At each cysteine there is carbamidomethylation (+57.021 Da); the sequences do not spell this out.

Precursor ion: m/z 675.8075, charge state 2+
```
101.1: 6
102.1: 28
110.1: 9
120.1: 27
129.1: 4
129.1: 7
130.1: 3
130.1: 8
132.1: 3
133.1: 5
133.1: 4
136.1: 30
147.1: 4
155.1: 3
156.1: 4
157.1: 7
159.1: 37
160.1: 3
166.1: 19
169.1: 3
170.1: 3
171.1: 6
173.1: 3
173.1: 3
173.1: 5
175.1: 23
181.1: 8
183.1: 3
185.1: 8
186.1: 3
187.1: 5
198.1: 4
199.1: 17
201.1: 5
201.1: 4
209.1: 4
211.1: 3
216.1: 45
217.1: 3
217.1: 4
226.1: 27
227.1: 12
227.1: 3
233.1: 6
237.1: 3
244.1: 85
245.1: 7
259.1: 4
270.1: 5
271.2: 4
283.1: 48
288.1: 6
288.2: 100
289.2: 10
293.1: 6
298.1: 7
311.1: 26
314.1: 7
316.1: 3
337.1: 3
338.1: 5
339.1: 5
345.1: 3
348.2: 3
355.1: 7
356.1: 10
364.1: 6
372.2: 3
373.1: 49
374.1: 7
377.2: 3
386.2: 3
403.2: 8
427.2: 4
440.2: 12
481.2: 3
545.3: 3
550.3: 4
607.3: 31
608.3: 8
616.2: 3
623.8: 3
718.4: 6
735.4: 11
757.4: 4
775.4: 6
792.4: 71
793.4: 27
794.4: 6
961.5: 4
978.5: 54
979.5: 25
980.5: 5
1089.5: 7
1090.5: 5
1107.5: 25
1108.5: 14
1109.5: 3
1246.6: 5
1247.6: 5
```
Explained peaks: y(1) at 175.1, y(2) at 338.1, y(4) at 607.3, y(5) at 793.4, y(6) at 979.5, y(7) at 1107.5, b(2) at 372.2, y(1)-H2O at 157.1, y(5)-H2O at 775.4, y(6)-H2O at 961.5, y(7)-H2O at 1089.5, b(2)-NH3 at 355.1, a(1) at 216.1, imm Y at 136.1, imm W at 159.1, y(4)+i at 608.3, y(5)+i at 794.4, y(6)+i at 980.5, y(7)+i at 1108.5
Best match: Y(+79.97)QWWRLYR
Estimated confidence: 0.99
Calculated mass: 1349.6070 Da; Share of listed intensity explained: 26%

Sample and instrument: Taxon: Oryza sativa. Conditions of this sample: strain: Zhonghua 11 (japonica); material: seedlings; extract: anti-FLAG immunoprecipitation, in-gel trypsin digest. These spectra were measured on LTQ Orbitrap Velos. Fragments were measured at unit resolution, so match them within 0.5 m/z.